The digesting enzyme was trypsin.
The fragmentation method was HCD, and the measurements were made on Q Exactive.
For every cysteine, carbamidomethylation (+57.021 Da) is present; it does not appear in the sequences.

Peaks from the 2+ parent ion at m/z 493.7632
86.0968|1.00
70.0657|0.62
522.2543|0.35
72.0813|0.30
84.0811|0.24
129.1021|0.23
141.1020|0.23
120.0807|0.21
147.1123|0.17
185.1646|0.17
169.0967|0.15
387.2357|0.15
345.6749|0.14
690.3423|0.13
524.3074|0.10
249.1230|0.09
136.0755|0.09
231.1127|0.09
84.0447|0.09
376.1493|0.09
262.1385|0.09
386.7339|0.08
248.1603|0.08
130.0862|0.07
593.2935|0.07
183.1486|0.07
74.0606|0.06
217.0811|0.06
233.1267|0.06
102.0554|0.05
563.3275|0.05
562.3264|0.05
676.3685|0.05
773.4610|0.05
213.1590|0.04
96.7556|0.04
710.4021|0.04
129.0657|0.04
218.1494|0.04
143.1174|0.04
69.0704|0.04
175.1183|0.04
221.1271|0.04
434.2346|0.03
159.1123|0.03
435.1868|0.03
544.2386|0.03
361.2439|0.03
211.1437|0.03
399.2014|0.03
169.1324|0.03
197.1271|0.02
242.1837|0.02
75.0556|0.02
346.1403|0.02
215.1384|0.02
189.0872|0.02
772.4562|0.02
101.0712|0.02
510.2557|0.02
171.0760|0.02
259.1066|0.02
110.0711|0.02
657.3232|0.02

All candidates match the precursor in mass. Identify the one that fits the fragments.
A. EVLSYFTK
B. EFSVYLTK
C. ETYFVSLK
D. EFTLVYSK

B, i.e. EFSVYLTK. b and y ion matches: 2 for A, 5 for B, 1 for C and 2 for D.

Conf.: high
Annotated peaks: 72.08 -> immonium V; 74.06 -> immonium T; 84.04 -> immonium E-H2O; 84.08 -> immonium K-NH3; 86.10 -> immonium L/I; 102.06 -> a_1; 120.08 -> immonium F; 129.10 -> y_1-H2O; 130.09 -> y_1-NH3; 136.08 -> immonium Y; 147.11 -> y_1; 248.16 -> y_2; 249.12 -> a_2; 259.11 -> b_2-H2O; 346.14 -> b_3-H2O; 361.24 -> y_3; 524.31 -> y_4; 710.40 -> y_6
Another precursor seems to contribute: LKTFEGIPAPYDK, charge 3, m/z 493.60; its peaks: 242.18 -> b_2; 262.14 -> y_2; 522.25 -> y_4; 593.29 -> y_5; 676.37 -> b_6; 690.34 -> y_6